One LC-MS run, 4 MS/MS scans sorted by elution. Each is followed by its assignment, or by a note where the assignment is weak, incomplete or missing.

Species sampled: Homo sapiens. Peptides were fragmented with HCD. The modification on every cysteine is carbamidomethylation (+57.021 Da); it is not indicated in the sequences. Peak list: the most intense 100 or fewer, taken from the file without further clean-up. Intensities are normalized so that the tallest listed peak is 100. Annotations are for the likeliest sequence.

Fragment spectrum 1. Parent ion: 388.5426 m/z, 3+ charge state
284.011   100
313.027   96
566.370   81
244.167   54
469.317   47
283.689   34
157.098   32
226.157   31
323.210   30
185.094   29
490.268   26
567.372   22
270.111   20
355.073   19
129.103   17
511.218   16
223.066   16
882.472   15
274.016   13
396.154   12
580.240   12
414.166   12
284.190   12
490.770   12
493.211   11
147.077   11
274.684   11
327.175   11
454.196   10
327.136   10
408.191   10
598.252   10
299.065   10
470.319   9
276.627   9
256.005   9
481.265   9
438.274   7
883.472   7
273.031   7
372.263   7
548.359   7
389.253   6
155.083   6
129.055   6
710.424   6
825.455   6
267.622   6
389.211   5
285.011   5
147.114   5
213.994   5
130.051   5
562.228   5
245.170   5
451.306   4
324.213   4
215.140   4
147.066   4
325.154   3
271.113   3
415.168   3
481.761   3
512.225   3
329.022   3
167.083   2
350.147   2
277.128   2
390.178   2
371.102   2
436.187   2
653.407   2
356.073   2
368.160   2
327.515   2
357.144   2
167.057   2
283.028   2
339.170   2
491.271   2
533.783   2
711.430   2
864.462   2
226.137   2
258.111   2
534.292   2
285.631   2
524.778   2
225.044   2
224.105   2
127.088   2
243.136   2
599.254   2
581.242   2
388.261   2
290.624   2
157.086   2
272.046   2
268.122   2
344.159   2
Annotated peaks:
  147.114 y1
  244.167 y2
  372.263 y3
  469.317 y4
  566.370 y5
  283.689 y5^2
  653.407 y6
  710.424 y7
  825.455 y8
  882.472 y9
  490.268 y10^2
  533.783 y11^2
  185.094 b2
  339.170 b4
  454.196 b5
  511.218 b6
  598.252 b7
  129.103 y1-H2O
  226.157 y2-H2O
  451.306 y4-H2O
  864.462 y9-H2O
  481.265 y10-H2O^2
  524.778 y11-H2O^2
  167.083 b2-H2O
  436.187 b5-H2O
  493.211 b6-H2O
  580.240 b7-H2O
  157.098 a2
  127.088 PG-CO internal
  155.083 PG internal
  270.111 PGD internal
  323.210 PPK internal
  357.144 SPGD internal
  414.166 PGDGS internal
  245.170 y2 isotope
  271.113 PGD internal isotope
  284.190 y5^2 isotope
  324.213 PPK internal isotope
  415.168 PGDGS internal isotope
  470.319 y4 isotope
  490.770 y10^2 isotope
  491.271 y10^2 2nd isotope
  512.225 b6 isotope
  567.372 y5 isotope
  581.242 b7-H2O isotope
  599.254 b7 isotope
  711.430 y7 isotope
  883.472 y9 isotope
Ranked matches:
#1 PSPGDGSPPKPK 99%

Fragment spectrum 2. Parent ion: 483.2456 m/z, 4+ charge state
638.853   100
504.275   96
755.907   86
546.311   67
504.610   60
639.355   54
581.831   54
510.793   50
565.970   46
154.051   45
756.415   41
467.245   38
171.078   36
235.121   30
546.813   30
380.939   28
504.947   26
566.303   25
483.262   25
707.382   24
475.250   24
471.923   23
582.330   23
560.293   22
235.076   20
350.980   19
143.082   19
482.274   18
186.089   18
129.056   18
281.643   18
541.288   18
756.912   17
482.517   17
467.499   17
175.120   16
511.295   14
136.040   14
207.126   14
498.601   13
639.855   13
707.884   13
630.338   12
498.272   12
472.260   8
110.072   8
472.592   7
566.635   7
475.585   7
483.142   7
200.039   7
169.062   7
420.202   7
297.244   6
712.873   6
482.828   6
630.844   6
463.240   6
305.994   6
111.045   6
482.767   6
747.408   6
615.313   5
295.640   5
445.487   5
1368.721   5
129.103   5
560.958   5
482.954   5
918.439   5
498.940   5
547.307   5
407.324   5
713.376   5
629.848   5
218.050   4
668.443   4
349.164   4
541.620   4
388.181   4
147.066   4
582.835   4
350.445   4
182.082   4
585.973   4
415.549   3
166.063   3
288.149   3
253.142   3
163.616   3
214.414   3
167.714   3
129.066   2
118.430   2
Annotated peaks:
  175.120 y1
  510.793 y9^2
  546.311 y10^2
  581.831 y11^2
  638.853 y12^2
  707.382 y13^2
  471.923 y13^3
  755.907 y14^2
  504.275 y14^3
  565.970 y16^3
  235.076 b2
  629.848 y12-H2O^2
  630.338 y12-NH3^2
  171.078 b2-CH4SO
  467.245 precursor-CH4SO^4
  129.066 AG internal
  143.082 AA internal
  186.089 GQ internal
  207.126 PH-CO internal
  235.121 PH internal
  349.164 PHN internal
  420.202 GQPH internal
  110.072 Imm-H
  467.499 precursor-CH4SO^4 isotope
  472.260 y13^3 isotope
  472.592 y13^3 2nd isotope
  504.610 y14^3 isotope
  504.947 y14^3 2nd isotope
  511.295 y9^2 isotope
  546.813 y10^2 isotope
  566.303 y16^3 isotope
  566.635 y16^3 2nd isotope
  582.330 y11^2 isotope
  582.835 y11^2 2nd isotope
  630.844 y12-NH3^2 isotope
  639.355 y12^2 isotope
  639.855 y12^2 2nd isotope
  707.884 y13^2 isotope
  756.415 y14^2 isotope
  756.912 y14^2 2nd isotope
Ranked matches:
#1 SM[Oxidation]GQPHNAAGPSPHTLRR 90%

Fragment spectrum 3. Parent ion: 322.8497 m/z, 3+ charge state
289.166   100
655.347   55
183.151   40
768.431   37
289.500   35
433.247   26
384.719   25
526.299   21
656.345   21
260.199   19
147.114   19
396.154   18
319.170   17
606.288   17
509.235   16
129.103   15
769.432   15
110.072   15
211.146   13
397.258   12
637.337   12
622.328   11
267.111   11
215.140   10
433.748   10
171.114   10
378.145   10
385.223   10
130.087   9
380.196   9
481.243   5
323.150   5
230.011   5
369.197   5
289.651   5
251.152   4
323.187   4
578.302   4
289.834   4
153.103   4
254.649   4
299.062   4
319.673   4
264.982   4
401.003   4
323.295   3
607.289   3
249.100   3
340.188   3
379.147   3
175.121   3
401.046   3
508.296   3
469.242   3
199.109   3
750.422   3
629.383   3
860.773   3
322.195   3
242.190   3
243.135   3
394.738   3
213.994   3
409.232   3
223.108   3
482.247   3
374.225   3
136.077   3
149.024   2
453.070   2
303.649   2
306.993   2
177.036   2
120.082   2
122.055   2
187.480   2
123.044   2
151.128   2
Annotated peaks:
  147.114 y1
  260.199 y2
  397.258 y3
  526.299 y4
  655.347 y5
  768.431 y6
  384.719 y6^2
  433.247 y7^2
  289.166 y7^3
  199.109 b2
  129.103 y1-H2O
  130.087 y1-NH3
  242.190 y2-H2O
  508.296 y4-H2O
  254.649 y4-H2O^2
  637.337 y5-H2O
  319.170 y5-H2O^2
  750.422 y6-H2O
  171.114 a2
  183.151 PL-CO internal
  211.146 PL internal
  215.140 LE-CO internal
  243.135 LE internal
  249.100 EH-H2O internal
  251.152 HL internal
  267.111 EH internal
  340.188 PLE internal
  378.145 EEH-H2O internal
  380.196 EHL internal
  396.154 EEH internal
  110.072 Imm-H
  289.500 y7^3 isotope
  289.834 y7^3 2nd isotope
  319.673 y5-H2O^2 isotope
  379.147 EEH-H2O internal isotope
  385.223 y6^2 isotope
  433.748 y7^2 isotope
  656.345 y5 isotope
  769.432 y6 isotope
Ranked matches:
#1 TPLEEHLK 99%

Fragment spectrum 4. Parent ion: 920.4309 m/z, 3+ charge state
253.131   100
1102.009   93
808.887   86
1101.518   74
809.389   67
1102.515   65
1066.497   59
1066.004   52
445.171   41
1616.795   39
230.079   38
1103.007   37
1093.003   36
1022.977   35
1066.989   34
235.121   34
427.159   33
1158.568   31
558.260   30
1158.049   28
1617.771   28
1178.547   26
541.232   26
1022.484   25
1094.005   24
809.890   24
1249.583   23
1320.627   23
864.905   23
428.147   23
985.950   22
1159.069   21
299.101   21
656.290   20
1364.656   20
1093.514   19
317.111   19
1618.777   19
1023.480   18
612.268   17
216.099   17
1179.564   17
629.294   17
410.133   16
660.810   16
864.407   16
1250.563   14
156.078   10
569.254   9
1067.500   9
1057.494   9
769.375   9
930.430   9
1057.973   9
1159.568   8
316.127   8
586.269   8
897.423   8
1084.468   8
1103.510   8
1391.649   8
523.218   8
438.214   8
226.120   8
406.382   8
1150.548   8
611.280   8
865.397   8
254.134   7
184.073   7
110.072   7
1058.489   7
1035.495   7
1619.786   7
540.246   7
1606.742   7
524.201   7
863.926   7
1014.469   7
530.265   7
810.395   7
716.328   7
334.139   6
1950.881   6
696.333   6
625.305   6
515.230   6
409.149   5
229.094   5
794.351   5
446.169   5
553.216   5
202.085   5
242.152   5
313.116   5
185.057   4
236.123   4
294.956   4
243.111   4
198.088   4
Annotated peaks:
  156.078 y1
  253.131 y2
  438.214 y4
  569.254 y5
  656.290 y6
  769.375 y7
  897.423 y8
  1178.547 y11
  1249.583 y12
  625.305 y12^2
  1320.627 y13
  660.810 y13^2
  1391.649 y14
  696.333 y14^2
  808.887 y16^2
  1022.484 y20^2
  1066.004 y21^2
  1101.518 y22^2
  1158.049 y23^2
  230.079 b2
  317.111 b3
  445.171 b4
  558.260 b5
  629.294 b6
  716.328 b7
  235.121 y2-H2O
  863.926 y17-H2O^2
  864.407 y17-NH3^2
  1057.494 y21-NH3^2
  1093.003 y22-NH3^2
  299.101 b3-H2O
  427.159 b4-H2O
  428.147 b4-NH3
  540.246 b5-H2O
  541.232 b5-NH3
  611.280 b6-H2O
  612.268 b6-NH3
  202.085 a2
  530.265 a5
  198.088 SQ-H2O internal
  216.099 SQ internal
  226.120 QP internal
  242.152 QI internal
  243.111 QN internal
  110.072 Imm-H
  236.123 y2-H2O isotope
  254.134 y2 isotope
  809.389 y16^2 isotope
  809.890 y16^2 2nd isotope
  810.395 y16^2 3rd isotope
  864.905 y17-NH3^2 isotope
  1022.977 y20^2 isotope
  1023.480 y20^2 2nd isotope
  1066.497 y21^2 isotope
  1093.514 y22-NH3^2 isotope
Ranked matches:
#1 NN[Deamidated]SQIASGQNQPQAAAGSHQLSMGQPH 75%
#2 N[Deamidated]NSQIASGQNQPQAAAGSHQLSMGQPH 25%
The fragments leave the site open.